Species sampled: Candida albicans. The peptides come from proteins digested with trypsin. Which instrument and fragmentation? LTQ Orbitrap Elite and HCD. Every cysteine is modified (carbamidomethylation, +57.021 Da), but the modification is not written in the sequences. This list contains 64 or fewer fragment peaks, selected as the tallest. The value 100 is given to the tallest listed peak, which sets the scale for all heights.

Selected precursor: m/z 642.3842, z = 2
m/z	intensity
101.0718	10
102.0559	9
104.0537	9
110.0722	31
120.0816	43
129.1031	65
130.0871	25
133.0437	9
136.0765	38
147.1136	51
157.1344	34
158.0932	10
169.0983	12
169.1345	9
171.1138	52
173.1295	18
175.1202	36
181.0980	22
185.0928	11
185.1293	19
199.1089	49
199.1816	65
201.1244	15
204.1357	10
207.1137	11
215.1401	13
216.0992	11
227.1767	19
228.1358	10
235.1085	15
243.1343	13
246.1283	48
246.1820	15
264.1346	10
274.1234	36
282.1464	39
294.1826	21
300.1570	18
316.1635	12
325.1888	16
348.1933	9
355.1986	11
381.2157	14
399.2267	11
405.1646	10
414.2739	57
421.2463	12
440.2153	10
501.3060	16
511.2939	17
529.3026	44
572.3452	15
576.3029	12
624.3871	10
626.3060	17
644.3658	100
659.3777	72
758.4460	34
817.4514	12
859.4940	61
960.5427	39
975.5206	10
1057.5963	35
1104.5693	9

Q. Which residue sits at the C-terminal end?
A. The residue is lysine (K).

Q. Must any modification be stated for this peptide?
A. No, none.

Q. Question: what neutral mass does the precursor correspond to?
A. Take the m/z, subtract 1.00728, multiply what remains by 2, and you get 1282.754 Da.

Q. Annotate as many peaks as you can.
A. 147.11 is y1 | 246.18 is y2 | 414.27 is y4 | 501.31 is y5 | 572.35 is y6 | 659.38 is y7 | 758.45 is y8 | 859.49 is y9 | 960.54 is y10 | 1057.60 is y11 | 529.30 is y11++ | 227.18 is b2 | 129.10 is y1-H2O | 130.09 is y1-NH3 | 421.25 is y9-H2O++ | 199.18 is a2 | 282.15 is internal-PTT-H2O | 300.16 is internal-PTT | 355.20 is internal-SPAV | 399.23 is internal-PTTV

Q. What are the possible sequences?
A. LLPTTVSASPAVK
Estimated probability: 0.99
Alternatives: nothing close